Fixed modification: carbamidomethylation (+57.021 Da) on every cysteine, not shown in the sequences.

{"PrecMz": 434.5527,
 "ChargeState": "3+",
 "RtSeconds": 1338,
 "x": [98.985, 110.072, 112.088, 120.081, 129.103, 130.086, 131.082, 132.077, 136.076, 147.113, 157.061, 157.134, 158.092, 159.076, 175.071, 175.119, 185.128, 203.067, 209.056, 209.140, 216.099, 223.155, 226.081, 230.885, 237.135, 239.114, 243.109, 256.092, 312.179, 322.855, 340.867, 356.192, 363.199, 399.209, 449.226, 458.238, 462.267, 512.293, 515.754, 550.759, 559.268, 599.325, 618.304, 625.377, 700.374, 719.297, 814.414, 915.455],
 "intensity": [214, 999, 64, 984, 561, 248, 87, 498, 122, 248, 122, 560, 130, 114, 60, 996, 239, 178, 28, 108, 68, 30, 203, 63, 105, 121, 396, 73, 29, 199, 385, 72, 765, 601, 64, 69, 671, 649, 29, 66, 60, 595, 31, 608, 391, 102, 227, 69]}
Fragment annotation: 175.12 (y1 +R), 363.20 (y3 +ST), 462.27 (y4 +V), 599.33 (y5 +H), 700.37 (y6 +T), 814.41 (y7 +N), 915.46 (y8 +T), 458.24 (y8 2+), 515.75 (y9 2+ +D), 559.27 (y10 2+ +S), 185.13 (b2 +IA), 158.09 (y1-NH3), 449.23 (y8-H2O 2+), 550.76 (y10-NH3 2+), 157.13 (a2), 131.08 (internal AS-CO), 159.08 (internal AS), 175.07 (internal SD-CO), 203.07 (internal SD), 209.14 (internal HV-CO), 216.10 (internal TN), 237.14 (internal HV), 239.11 (internal TH), 110.07 (imm. H), 112.09 (imm. R-NH3)
Suggested sequence: IASDTNTHVSTR
Match confidence: firm
Modifications: none; Molecular formula: C52H88N18O21; Matched intensity: 51%; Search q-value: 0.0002; Observed mass: 1300.636 Da; Residues the ladder does not order: I1-A2, S10-T11
Likely interfering peptide: NQLLSHR (2+, m/z 434.24): 243.11 (b2), 312.18 (y2), 356.19 (b3), 399.21 (y3), 512.29 (y4), 625.38 (y5)

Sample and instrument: The sample derives from Arabidopsis thaliana. Digestion: trypsin. MS used: Q Exactive.